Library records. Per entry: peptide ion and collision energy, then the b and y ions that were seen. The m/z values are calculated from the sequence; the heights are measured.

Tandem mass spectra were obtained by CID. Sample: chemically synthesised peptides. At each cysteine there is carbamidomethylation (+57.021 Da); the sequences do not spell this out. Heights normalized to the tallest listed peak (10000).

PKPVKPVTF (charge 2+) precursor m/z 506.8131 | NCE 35
166.086: 1500 = y1; 211.642: 100 = b4²⁺; 226.155: 1400 = b2; 267.134: 6201 = y2; 323.208: 100 = b3
324.216: 300 = b6²⁺; 366.202: 300 = y3; 373.750: 1100 = b7²⁺; 422.276: 300 = b4; 424.274: 10000 = b8²⁺
458.287: 100 = y8²⁺; 463.255: 2900 = y4; 550.371: 3799 = b5; 647.424: 300 = b6; 746.492: 8501 = b7
787.471: 1200 = y7; 847.540: 1500 = b8

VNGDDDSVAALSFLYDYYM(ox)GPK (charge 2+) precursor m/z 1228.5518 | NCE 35
448.222: 100 = y4; 501.194: 200 = b5; 611.286: 600 = y5; 616.221: 300 = b6; 703.253: 300 = b7
756.858: 400 = y12²⁺; 774.349: 1700 = y6; 792.376: 200 = y13²⁺; 802.321: 600 = b8; 827.895: 600 = y14²⁺
873.358: 500 = b9; 889.376: 2600 = y7; 944.396: 1000 = b10; 978.458: 200 = y17²⁺; 1035.972: 300 = y18²⁺
1052.439: 4500 = y8; 1057.480: 1899 = b11; 1093.485: 300 = y19²⁺; 1121.996: 600 = y20²⁺; 1144.512: 1200 = b12
1165.523: 4099 = y9; 1179.018: 400 = y21²⁺; 1291.580: 500 = b13; 1312.592: 3999 = y10; 1399.624: 10000 = y11
1404.664: 900 = b14; 1512.708: 4199 = y12; 1567.728: 500 = b15; 1583.745: 3899 = y13; 1654.782: 3799 = y14
1682.754: 500 = b16; 1753.851: 500 = y15; 1840.883: 600 = y16; 1845.818: 200 = b17; 1955.910: 200 = y17

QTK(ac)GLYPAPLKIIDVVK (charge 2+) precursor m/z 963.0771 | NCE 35
345.250: 1100 = y3; 400.219: 100 = b3; 460.277: 300 = y4; 512.842: 200 = y9²⁺; 556.311: 100 = b10²⁺
570.325: 500 = b5; 573.361: 400 = y5; 596.887: 300 = y11²⁺; 620.358: 100 = b11²⁺; 678.419: 500 = y12²⁺
686.445: 300 = y6; 733.388: 700 = b6; 734.961: 200 = y13²⁺; 763.471: 200 = y14²⁺; 790.956: 100 = b14²⁺
814.540: 400 = y7; 840.490: 400 = b15²⁺; 848.524: 2400 = y15²⁺; 890.024: 500 = b16²⁺; 899.048: 600 = y16²⁺
901.478: 400 = b8; 927.624: 200 = y8; 1024.677: 1300 = y9; 1095.714: 200 = y10; 1111.615: 200 = b10
1192.766: 10000 = y11; 1352.794: 200 = b12; 1355.830: 3000 = y12; 1465.878: 300 = b13; 1468.914: 300 = y13
1525.935: 800 = y14; 1580.905: 900 = b14; 1679.973: 300 = b15; 1696.041: 200 = y15

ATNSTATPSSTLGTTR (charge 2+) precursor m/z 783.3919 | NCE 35
434.236: 606 = y4; 475.215: 303 = b5; 510.770: 606 = y10²⁺; 546.252: 606 = b6; 547.320: 606 = y5
647.299: 1515 = b7; 648.367: 606 = y6; 697.350: 606 = y14²⁺; 735.400: 606 = y7; 744.352: 1212 = b8
747.873: 303 = y15²⁺; 919.484: 10000 = y9; 1020.532: 4849 = y10; 1091.569: 2122 = y11; 1132.548: 303 = b12
1192.617: 606 = y12